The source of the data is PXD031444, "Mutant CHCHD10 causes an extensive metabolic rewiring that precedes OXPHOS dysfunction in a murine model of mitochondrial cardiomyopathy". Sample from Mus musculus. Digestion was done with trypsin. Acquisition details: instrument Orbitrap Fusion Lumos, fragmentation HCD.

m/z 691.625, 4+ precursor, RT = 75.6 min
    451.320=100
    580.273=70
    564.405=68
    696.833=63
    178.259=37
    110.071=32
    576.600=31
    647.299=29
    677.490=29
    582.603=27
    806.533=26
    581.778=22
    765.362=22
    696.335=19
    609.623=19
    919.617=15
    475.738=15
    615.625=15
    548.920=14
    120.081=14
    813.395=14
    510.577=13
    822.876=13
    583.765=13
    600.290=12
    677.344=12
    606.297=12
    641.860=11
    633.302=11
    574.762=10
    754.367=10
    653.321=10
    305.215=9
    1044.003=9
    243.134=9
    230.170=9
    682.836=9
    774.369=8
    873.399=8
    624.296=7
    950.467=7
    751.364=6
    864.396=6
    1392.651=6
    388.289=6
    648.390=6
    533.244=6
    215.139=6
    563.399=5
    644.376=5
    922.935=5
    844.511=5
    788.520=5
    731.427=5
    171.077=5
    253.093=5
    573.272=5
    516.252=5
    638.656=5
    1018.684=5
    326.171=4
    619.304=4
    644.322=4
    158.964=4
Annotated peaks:
110.07	imm H
215.14	LE-CO internal
243.13	LE internal
253.09	HN(+0.98) internal
305.22	intact tag
451.32	y1
475.74	b5++
510.58	b10+++
548.92	b11+++
564.41	y2
580.27	b2
581.78	b7++
582.60	b12+++
615.63	b13+++
647.30	b8++
653.32	b14+++
677.49	y3
696.34	b15+++
696.83	b9++
765.36	b10++
788.52	y4-H2O
806.53	y4
822.88	b11++
864.40	b12-H2O++
873.40	b12++
919.62	y5
922.94	b13++
950.47	b5
1018.68	y6
1044.00	b15++
1392.65	b9
First choice: (+304.21)-C(+57.02)DVRDPDMVHN(+0.98)TVLELIK(+304.21)
Confidence: high, 99%
Formula: C107[13C]14H201N27[15N]4O37S2
Bonds covered: 13 of 17
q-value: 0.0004
Protein: 2,4-dienoyl-CoA reductase [(3E)-enoyl-CoA-producing], mitochondrial (Decr1, Q9CQ62)
Residues: 116-133
Organism: Mus musculus
Order taken from the database: C1-D2, V3-D5, P6-D7